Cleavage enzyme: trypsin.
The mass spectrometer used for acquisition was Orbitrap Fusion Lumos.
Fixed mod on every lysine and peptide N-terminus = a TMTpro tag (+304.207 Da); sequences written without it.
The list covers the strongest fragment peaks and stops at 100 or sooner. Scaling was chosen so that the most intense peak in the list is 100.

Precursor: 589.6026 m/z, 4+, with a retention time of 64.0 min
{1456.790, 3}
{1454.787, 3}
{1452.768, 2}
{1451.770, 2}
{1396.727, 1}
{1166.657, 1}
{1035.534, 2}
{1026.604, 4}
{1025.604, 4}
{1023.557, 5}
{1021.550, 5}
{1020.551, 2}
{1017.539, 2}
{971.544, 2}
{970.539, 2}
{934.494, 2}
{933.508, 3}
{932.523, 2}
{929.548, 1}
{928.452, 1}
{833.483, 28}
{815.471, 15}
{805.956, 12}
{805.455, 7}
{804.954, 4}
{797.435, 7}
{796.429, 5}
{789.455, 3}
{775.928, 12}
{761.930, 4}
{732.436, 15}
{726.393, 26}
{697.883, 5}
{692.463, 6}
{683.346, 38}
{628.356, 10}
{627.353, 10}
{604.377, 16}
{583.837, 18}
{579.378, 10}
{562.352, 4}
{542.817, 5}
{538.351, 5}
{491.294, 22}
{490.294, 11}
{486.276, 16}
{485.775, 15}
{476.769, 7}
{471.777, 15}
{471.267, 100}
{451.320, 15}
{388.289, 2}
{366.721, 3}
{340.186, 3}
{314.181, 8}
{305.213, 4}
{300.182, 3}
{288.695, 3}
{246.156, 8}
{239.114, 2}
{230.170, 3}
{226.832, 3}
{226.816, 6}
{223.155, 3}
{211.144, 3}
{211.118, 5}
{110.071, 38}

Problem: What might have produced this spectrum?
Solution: NKEGEPMGVIIQK (0.99)

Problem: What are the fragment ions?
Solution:
mz,ion
305.213,tag ion
451.320,y1
562.352,y2-NH3
579.378,y2
583.837,b5++
692.463,y3
697.883,b7++
726.393,b8++
775.928,b9++
1166.657,b5
1451.770,b8
1452.768,b8 13C

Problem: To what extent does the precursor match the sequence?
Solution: The expected m/z is 589.6026, making the error 0.0 ppm.

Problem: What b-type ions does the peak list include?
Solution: b5, b7, b8 and b9.